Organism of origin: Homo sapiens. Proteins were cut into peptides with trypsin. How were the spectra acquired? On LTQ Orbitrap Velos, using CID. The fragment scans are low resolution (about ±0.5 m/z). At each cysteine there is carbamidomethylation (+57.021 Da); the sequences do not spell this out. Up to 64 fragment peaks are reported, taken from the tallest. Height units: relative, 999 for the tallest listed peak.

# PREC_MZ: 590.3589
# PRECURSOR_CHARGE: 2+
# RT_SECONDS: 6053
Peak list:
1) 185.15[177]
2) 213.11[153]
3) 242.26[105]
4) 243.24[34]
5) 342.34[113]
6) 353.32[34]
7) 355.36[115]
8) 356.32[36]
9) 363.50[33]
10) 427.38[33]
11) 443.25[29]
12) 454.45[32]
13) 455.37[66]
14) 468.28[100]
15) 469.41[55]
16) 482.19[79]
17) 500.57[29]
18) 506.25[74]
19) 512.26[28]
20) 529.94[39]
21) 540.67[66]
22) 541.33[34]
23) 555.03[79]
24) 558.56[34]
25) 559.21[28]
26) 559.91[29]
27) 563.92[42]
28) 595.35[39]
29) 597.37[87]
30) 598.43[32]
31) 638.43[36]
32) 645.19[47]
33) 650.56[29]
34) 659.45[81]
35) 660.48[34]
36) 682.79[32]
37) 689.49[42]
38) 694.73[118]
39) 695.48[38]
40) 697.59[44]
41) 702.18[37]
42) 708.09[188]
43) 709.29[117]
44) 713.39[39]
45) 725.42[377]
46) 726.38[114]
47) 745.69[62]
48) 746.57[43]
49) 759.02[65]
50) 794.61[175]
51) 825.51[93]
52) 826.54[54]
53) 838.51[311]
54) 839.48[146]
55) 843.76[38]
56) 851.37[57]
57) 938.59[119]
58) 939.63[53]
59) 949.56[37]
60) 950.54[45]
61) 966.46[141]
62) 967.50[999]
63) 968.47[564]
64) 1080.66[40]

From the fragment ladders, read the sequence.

Precursor at m/z 590.3589 and 2+, hence neutral mass 1178.703 Da.

The y series goes from the C-terminus, and its starting value is water plus a proton (19.018):
y? 242.26: +223.24 = a gap, left open
y? 355.36: +113.10 = L/I
y? 468.28: +112.92 = L/I
y? 597.37: +129.09 = E
y? 725.42: +128.05 = K/Q
y? 838.51: +113.09 = L/I
y? 967.50: +128.99 = E
y? 1080.66: +113.16 = L/I
From the last y ion to the intact peptide (MH+): 99.05 = V

b series read N-terminus first; origin at a proton (1.007):
b2 213.11: +212.10 = a gap (could be D + P, or L/I + V, in either order)
b3 342.34: +129.23 = E
b4 455.37: +113.03 = L/I
b? 825.51: +370.14 = a gap, left open
b? 938.59: +113.08 = L/I
Subtracting water and the last b ion from MH+: 223.11 = a gap, left open

The steps fix VLEL(K/Q)ELL<223.24>, where a mass stands for residues that they leave open. L is written for L/I.

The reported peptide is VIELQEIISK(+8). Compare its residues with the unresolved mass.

SK(+8) accounts for the 223.24 gap (calc. 223.141).
Whole peptide: calculated 1178.700 Da, measured 1178.703.

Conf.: 99%
Annotation: 185.15 a2; 213.11 b2; 242.26 y2; 342.34 b3; 355.36 y3; 356.32 y3 13C; 427.38 a4; 455.37 b4; 468.28 y4; 597.37 y5; 598.43 y5 13C; 725.42 y6; 726.38 y6 13C; 825.51 b7; 826.54 b7 13C; 838.51 y7; 839.48 y7 13C; 938.59 b8; 939.63 b8 13C; 949.56 y8-H2O; 950.54 y8-NH3; 967.50 y8; 968.47 y8 13C; 1080.66 y9